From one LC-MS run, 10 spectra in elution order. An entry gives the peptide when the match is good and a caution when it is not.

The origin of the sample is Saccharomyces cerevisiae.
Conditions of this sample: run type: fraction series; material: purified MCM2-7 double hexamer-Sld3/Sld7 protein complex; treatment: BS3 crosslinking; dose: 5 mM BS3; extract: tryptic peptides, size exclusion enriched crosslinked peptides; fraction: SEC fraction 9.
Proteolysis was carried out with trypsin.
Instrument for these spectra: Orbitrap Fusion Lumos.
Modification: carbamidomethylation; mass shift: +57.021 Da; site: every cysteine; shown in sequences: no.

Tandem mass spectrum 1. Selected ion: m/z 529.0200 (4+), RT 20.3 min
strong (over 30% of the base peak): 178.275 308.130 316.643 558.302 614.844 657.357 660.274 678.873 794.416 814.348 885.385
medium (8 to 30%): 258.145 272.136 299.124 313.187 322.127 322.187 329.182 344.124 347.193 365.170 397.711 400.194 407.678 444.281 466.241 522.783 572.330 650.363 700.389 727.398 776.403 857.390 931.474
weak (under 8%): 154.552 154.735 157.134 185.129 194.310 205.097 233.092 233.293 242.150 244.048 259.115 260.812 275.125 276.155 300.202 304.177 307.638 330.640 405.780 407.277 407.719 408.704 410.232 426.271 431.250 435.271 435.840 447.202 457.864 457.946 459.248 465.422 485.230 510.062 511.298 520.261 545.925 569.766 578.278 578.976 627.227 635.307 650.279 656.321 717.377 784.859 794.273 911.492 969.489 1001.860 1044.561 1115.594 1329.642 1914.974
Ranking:
1. RDQN[-17.0265]YPGAIAIHHPNVAEK (moderate)
Explained peaks:
mz,ion
157.134,int AI-CO
185.129,int AI
242.150,int GAI
258.145,y2-H2O
272.136,b2
275.125,int HH
276.155,y2
313.187,int GAIA
322.127,b5-NH3^2
322.187,int AIH
329.182,y6^2
330.640,b5^2
347.193,y3
397.711,y7^2
400.194,b3
407.678,b7^2
410.232,y11^3
435.271,int IAIH
459.248,int AIHH
466.241,y8^2
522.783,y9^2
558.302,y10^2
614.844,y11^2
650.363,y12^2
656.321,b18^3
657.357,y6
660.274,b5
678.873,y13^2
727.398,y14^2
776.403,y7-H2O
794.416,y7
814.348,b7
857.390,a8
885.385,b8
931.474,y8
1044.561,y9
1115.594,y10

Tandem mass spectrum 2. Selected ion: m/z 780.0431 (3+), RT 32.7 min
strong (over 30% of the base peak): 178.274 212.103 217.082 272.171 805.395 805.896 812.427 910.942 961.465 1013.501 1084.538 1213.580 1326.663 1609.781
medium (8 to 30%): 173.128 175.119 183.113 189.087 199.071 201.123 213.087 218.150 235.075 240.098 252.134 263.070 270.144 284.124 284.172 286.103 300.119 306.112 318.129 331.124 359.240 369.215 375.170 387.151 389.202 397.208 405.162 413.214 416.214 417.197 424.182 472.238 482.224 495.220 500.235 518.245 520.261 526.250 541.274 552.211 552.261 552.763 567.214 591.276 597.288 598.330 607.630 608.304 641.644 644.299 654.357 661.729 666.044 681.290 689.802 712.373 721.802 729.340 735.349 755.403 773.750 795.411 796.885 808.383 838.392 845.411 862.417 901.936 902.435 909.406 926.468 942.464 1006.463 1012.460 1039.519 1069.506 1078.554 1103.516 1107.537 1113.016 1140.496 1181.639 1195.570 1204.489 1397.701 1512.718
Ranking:
1. LSSETPNPDAIEASNGTIQEHK (very strong)
Explained peaks:
mz,ion
173.128,a2
183.113,b2-H2O
189.087,int SE-CO
199.071,int SE-H2O
201.123,b2
212.103,int PN
213.087,int PD
217.082,int SE
270.144,b3-H2O
284.124,int PDA
284.172,y2
300.119,int SET-H2O
318.129,int SET
389.202,a4
397.208,int PDAI
405.162,int SSET
413.214,y3
417.197,b4
424.182,int PNPD
472.238,int TIQE
495.220,int PNPDA
500.235,b5-H2O
518.245,b5
526.250,int PDAIE
541.274,y4
597.288,b6-H2O
608.304,int PNPDAI
654.357,y5
729.340,b7
755.403,y6
796.885,y15-NH3^2
805.395,y15^2
805.896,y15^2 13C
808.383,b8-H2O
812.427,y7
862.417,y16^2
901.936,y17-H2O^2
902.435,y17-NH3^2
910.942,y17^2
926.468,y8
961.465,y18^2
1012.460,b10
1013.501,y9
1069.506,y20^2
1084.538,y10
1107.537,b11-H2O
1113.016,y21^2
1195.570,y11-H2O
1213.580,y11
1326.663,y12
1397.701,y13
1512.718,y14
1609.781,y15

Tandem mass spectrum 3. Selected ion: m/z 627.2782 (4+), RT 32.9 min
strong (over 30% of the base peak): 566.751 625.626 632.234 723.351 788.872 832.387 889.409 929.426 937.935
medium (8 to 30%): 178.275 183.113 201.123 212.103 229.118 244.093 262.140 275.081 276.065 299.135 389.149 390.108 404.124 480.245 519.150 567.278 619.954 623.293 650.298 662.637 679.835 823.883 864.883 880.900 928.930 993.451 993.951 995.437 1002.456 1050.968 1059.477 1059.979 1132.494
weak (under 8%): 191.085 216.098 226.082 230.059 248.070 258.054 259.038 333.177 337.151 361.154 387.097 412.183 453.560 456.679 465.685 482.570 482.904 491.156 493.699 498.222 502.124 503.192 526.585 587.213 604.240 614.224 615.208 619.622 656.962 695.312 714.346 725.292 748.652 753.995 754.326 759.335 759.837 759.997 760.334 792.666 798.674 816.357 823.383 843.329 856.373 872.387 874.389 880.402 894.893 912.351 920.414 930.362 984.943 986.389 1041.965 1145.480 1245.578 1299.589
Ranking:
1. IDCNEPNSMS[-18.0106]LIH[+15.9949]NRCSFADK (strong)
Explained peaks:
mz,ion
183.113,int S[-18.0106]L
201.123,a2
212.103,int PN
216.098,int NE-CO
226.082,int NE-H2O
229.118,b2
230.059,int CS-H2O
244.093,int NE
248.070,int CS
262.140,y2
275.081,int CN
276.065,int DC
299.135,int PNS
333.177,y3
361.154,a3
389.149,b3
390.108,int DCN
404.124,int CNE
480.245,y4
482.570,y12^3
482.904,y12^3 13C
503.192,b4
519.150,int DCNE
566.751,y9-H2O^2
567.278,y5
604.240,a5
614.224,b5-H2O
615.208,b5-NH3
623.293,y10-H2O^2
625.626,y16^3
632.234,b5
679.835,y11-H2O^2
714.346,y12-H2O^2
723.351,y12^2
759.997,y19^3
760.334,y19^3 13C
788.872,y13^2
823.383,y14-H2O^2
823.883,y14-H2O^2 13C
832.387,y14^2
843.329,b7
880.402,y15-H2O^2
880.900,y15-NH3^2
889.409,y15^2
912.351,b8-H2O
928.930,y16-H2O^2
929.426,y16-NH3^2
930.362,b8
937.935,y16^2
993.451,y17-H2O^2
993.951,y17-NH3^2
1002.456,y17^2
1050.968,y18-NH3^2
1059.477,y18^2
1059.979,y18^2 13C
1132.494,y9-H2O
1245.578,y10-H2O

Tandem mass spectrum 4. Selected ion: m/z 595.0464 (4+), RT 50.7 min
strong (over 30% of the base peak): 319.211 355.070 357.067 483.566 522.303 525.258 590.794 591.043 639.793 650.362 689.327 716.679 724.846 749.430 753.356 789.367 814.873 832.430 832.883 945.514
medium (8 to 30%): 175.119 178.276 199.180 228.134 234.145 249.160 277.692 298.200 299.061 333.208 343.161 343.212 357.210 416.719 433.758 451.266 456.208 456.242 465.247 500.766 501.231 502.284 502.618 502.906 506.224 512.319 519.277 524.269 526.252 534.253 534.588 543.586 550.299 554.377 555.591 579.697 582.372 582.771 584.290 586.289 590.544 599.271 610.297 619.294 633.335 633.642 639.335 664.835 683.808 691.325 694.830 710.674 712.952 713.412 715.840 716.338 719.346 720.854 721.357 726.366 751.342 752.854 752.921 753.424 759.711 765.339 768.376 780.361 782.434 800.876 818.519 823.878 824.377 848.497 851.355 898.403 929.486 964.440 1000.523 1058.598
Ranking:
1. TKRPVMSEAVNDYVVQAYIR, carrying a calcium ion in place of two protons (+37.947 Da) at an undetermined site (strong)
Explained peaks:
mz,ion
175.119,y1
228.134,int VQ
357.210,b6^2
451.266,y3
456.208,b12^3
456.242,b8-H2O^2
465.247,b8^2
500.766,b9^2
522.303,y4
543.586,b14^3
550.299,b10^2
554.377,a5
582.372,b5
582.771,y9^2
590.544,precursor-H2O^4
590.794,precursor-NH3^4
591.043,precursor-NH3^4 13C
619.294,b16^3
633.335,y5-NH3
639.793,y10^2
650.362,y5
683.808,b12^2
689.327,y11^2
713.412,b6
715.840,y12-H2O^2
716.338,y12-NH3^2
716.679,y18^3
724.846,y12^2
749.430,y6
765.339,b13^2
780.361,y13-H2O^2
782.434,b7-H2O
789.367,y13^2
814.873,b14^2
823.878,y14-H2O^2
824.377,y14-NH3^2
832.883,y14^2
848.497,y7
898.403,y15^2
929.486,b8
1000.523,b9

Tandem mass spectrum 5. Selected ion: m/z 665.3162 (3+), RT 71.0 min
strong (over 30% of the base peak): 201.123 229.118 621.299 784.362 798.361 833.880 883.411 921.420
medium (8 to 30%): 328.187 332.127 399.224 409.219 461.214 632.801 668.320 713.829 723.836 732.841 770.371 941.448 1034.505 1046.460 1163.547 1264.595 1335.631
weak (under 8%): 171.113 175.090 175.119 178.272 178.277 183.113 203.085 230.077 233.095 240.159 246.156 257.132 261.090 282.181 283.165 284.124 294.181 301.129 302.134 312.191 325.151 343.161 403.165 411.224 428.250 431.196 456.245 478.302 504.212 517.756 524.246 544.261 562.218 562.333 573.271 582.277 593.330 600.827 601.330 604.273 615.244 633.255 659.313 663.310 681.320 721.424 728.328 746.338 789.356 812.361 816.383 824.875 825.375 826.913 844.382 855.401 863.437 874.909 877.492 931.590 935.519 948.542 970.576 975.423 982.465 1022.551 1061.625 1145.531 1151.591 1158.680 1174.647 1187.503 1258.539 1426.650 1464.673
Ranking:
1. DLVAMEATELHYPDYAR (very strong)
Explained peaks:
mz,ion
171.113,int VA
175.090,int AM-CO
175.119,y1
201.123,a2
203.085,int AM
229.118,b2
233.095,int ME-CO
246.156,y2
261.090,int ME
284.124,int EAT-H2O
301.129,int HY
302.134,int EAT
328.187,b3
332.127,int AME
399.224,b4
403.165,int AMEA
409.219,y3
431.196,int VAME
461.214,y7^2
517.756,y8^2
524.246,y4
573.271,y9-H2O^2
582.277,y9^2
604.273,y5-NH3
621.299,y5
632.801,y10^2
659.313,b6
668.320,y11^2
723.836,y12-H2O^2
732.841,y12^2
784.362,y6
789.356,y13-H2O^2
798.361,y13^2
824.875,y14-H2O^2
825.375,y14-H2O^2 13C
833.880,y14^2
883.411,y15^2
921.420,y7
1034.505,y8
1145.531,y9-H2O
1163.547,y9
1264.595,y10
1335.631,y11
1464.673,y12

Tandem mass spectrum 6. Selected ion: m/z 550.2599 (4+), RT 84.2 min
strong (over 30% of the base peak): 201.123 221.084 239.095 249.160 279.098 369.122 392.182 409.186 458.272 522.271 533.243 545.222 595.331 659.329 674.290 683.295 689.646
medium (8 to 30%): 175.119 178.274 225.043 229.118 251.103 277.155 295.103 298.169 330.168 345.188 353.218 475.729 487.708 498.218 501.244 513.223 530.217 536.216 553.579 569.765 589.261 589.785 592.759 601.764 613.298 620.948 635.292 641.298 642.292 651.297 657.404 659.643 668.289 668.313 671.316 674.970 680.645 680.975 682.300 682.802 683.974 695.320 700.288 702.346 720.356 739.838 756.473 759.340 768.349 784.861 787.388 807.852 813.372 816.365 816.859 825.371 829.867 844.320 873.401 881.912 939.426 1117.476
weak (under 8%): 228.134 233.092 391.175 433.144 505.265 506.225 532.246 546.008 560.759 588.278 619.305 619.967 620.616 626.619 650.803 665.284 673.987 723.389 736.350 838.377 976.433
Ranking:
1. IYDLNTIYIDYQHLSM[+15.9949]R with an aluminium ion in place of three protons (+23.958 Da); the site is not settled (strong)
Explained peaks:
mz,ion
175.119,y1
249.160,a2
277.155,b2
298.169,y5-CH4SO^2
330.168,y5^2
345.188,y3-CH4SO
391.175,y3-H2O
392.182,b3
409.186,y3
458.272,y4-CH4SO
475.729,y7^2
505.265,b4
506.225,int YDLN
513.223,y8-CH4SO^2
522.271,y4
536.216,y8-H2O^2
545.222,y8^2
546.008,precursor-NH3^4
569.765,y9-CH4SO^2
592.759,y9-H2O^2
595.331,y5-CH4SO
601.764,y9^2
619.305,b5
641.298,y15^3
651.297,y10-CH4SO^2
659.329,y5
674.290,y10-H2O^2
683.295,y10^2
702.346,b6-H2O
720.356,b6
723.389,y6-CH4SO
739.838,y11^2
787.388,y6
838.377,y13-H2O^2

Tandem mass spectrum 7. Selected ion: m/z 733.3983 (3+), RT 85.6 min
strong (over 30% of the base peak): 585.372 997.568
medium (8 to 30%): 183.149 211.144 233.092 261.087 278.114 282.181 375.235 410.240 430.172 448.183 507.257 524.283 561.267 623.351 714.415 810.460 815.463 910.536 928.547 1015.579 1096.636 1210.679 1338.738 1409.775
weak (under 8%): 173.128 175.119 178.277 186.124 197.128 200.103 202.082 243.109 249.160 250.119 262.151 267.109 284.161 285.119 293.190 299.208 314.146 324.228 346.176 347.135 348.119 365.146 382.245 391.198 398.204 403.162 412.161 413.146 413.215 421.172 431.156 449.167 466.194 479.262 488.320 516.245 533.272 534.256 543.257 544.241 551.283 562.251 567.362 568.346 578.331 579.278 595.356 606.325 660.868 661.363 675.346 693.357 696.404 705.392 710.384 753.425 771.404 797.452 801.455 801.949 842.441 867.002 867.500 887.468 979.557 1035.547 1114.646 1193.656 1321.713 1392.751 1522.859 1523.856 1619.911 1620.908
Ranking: none found

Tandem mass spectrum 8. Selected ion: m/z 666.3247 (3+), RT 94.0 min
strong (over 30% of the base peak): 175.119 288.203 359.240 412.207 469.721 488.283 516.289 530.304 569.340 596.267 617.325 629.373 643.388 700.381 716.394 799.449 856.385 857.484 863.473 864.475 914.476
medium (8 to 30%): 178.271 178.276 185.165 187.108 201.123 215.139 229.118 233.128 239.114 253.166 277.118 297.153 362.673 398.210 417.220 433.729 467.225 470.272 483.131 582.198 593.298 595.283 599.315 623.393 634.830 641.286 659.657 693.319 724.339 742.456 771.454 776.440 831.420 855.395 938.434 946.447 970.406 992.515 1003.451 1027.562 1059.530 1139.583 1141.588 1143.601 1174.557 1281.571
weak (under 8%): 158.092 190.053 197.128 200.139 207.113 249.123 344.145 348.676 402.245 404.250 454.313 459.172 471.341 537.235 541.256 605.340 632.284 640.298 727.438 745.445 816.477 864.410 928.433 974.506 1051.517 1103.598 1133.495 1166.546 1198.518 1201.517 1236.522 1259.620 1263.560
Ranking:
1. LRLADMVDIDDVEEALR plus an aluminium ion in place of three protons (+23.958 Da), site not determined (strong)
Explained peaks:
mz,ion
158.092,y1-NH3
175.119,y1
201.123,int DI-CO
229.118,int DI
253.166,b2-NH3
288.203,y2
297.153,b5^2
344.145,int DID
359.240,y3
362.673,b6^2
412.207,b7^2
454.313,b4
459.172,int DIDD
469.721,b8^2
470.272,y4-H2O
488.283,y4
593.298,b5
599.315,y5-H2O
617.325,y5
632.284,b11-H2O^2
641.286,b11^2
716.394,y6
724.339,b6
831.420,y7
928.433,y8-H2O
938.434,b8
946.447,y8
1051.517,b9
1059.530,y9
1166.546,b10
1174.557,y10
1263.560,b11-H2O
1281.571,b11

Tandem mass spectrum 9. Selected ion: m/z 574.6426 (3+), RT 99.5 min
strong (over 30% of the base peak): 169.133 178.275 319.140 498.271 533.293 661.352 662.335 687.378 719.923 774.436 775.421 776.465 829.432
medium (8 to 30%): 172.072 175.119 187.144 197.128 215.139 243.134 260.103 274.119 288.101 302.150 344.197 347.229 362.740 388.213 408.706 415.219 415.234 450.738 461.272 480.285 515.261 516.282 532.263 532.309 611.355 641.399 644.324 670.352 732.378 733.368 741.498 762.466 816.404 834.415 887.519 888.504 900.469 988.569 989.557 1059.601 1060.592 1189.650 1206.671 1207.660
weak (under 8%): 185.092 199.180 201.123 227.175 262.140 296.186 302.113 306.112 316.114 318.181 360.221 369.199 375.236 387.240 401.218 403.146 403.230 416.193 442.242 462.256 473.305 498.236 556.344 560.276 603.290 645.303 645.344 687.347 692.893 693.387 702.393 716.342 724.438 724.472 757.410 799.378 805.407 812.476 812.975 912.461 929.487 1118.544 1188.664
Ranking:
1. NGFPVFATIIEAN[+0.9840]SIK (strong)
Explained peaks:
mz,ion
172.072,b2
302.113,b3-NH3
302.150,int GFP
316.114,int EAN[+0.9840]
318.181,int VFA
319.140,b3
344.197,int FPV
347.229,y3
388.213,y7^2
401.218,int GFPV
403.146,int EAN[+0.9840]S
415.234,int PVFA
416.193,b4
462.256,y4
498.236,b5-NH3
515.261,b5
516.282,int PVFAT
533.293,y5
644.324,b6-H2O
645.303,b6-NH3
662.335,b6
693.387,y13-H2O^2
702.393,y13^2
716.342,b7-NH3
733.368,b7
757.410,y7-H2O
775.421,y7
816.404,b8-H2O
834.415,b8
888.504,y8
929.487,b9-H2O
989.557,y9
1060.592,b10
1189.650,y11-H2O
1207.660,y11

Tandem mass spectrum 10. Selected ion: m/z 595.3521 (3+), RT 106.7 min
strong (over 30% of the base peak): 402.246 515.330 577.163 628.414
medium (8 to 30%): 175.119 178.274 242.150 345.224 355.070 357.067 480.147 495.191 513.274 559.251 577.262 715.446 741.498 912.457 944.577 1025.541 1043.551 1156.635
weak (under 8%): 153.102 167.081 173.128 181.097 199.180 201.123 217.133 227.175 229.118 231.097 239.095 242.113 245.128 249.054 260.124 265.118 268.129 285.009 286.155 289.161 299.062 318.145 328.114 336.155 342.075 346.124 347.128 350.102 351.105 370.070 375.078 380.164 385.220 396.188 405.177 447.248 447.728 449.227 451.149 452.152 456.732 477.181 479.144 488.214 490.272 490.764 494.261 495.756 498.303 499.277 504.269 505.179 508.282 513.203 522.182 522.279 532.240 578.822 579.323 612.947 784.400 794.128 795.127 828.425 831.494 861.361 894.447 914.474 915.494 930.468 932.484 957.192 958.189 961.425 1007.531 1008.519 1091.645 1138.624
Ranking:
1. LQFNET[-18.0106]LSKLILGGLR (weak)
2. LQFNETLS[-18.0106]KLILGGLR (very weak)
3. LQFNE[-18.0106]TLSKLILGGLR (very weak)
Too few site-determining ions to place the modification firmly.
Explained peaks, assuming the first:
mz,ion
173.128,int LS-CO
175.119,y1
199.180,int LI-CO
201.123,int LS
227.175,int LI
242.150,b2
345.224,y3
385.220,y4-NH3
402.246,y4
498.303,y5-NH3
513.274,b9-H2O^2
515.330,y5
522.279,b9^2
578.822,b10^2
579.323,b10^2 13C
628.414,y6
741.498,y7
828.425,b7
1025.541,b9-H2O
1043.551,b9
1138.624,b10-H2O
1156.635,b10